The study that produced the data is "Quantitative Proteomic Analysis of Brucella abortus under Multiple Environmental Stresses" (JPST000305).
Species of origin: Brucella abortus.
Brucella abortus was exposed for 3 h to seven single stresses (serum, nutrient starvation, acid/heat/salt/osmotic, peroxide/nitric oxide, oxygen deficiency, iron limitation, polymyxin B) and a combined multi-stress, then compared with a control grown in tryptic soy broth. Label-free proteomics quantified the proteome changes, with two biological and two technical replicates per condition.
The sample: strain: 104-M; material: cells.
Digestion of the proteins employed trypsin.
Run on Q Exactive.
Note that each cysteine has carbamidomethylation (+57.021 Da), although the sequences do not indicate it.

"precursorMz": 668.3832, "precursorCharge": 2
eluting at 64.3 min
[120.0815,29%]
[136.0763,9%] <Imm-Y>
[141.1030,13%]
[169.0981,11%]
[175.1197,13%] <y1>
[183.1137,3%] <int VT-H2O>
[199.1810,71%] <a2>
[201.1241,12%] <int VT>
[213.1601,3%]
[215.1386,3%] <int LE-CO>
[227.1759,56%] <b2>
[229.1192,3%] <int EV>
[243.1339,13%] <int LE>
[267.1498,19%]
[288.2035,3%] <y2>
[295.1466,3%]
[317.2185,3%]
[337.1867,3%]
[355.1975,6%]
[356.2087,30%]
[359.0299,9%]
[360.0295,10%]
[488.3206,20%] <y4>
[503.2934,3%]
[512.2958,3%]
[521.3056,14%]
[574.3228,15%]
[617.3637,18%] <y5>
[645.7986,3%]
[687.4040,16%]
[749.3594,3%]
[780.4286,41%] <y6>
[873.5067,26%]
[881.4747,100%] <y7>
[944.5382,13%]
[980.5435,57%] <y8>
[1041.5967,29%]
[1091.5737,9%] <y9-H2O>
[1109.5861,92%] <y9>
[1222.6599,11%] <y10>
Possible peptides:
* LLEVTYESLLR (0.99)
Elemental formula: C61H102N14O19
Monoisotopic mass: 1334.7446 Da
Precursor error: +5.4 ppm
Matched intensity: 67%
Bond coverage: 9 of 10
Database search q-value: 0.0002
Protein's organism: Brucella abortus
Measured neutral mass: 1334.752 Da
Residues the ladder does not order: S8-L9
Looks chimeric with: FFPASVLGAEGIK, 2+, precursor 668.37. Ions: b2 295.15, y3 317.22, y6 574.32, y7 687.40, y9 873.51, y10 944.54, y11 1041.60